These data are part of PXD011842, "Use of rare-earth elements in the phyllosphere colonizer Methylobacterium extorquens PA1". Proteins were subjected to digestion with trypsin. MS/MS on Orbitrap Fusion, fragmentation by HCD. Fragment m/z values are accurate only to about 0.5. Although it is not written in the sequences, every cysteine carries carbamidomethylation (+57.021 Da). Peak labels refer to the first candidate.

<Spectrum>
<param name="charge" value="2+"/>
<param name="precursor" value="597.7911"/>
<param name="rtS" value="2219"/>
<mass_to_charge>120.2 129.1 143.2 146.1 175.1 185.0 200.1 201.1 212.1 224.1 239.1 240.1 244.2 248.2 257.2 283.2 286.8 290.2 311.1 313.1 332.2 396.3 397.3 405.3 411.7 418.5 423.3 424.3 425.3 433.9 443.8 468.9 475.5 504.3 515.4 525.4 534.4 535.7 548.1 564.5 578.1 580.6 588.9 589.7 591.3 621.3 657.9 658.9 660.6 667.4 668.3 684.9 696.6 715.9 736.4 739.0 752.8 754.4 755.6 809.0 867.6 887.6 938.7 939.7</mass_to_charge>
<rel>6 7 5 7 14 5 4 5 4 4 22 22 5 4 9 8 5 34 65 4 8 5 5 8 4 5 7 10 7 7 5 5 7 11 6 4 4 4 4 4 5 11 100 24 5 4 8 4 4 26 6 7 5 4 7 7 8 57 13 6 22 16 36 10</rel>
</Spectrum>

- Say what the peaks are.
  {"175.1": "y1 +R", "290.2": "y2 +D", "405.3": "y3 +D", "504.3": "y4 +V", "667.4": "y5 +Y", "754.4": "y6 +S", "867.6": "y7 +L", "938.7": "y8 +A", "257.2": "b2 +QQ", "736.4": "y6-H2O", "239.1": "b2-H2O", "240.1": "b2-NH3", "311.1": "b3-NH3", "423.3": "b4-H2O", "424.3": "b4-NH3", "887.6": "b8-H2O", "588.9": "precursor-H2O 2+", "668.3": "y5 M+1", "755.6": "y6 M+1", "939.7": "y8 M+1"}

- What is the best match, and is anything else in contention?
  1. QQALSYVDDR (very strong, 99%)

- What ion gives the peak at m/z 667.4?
  The signal at m/z 667.4 corresponds to y5, namely the last 5 residues (YVDDR), charge 1+.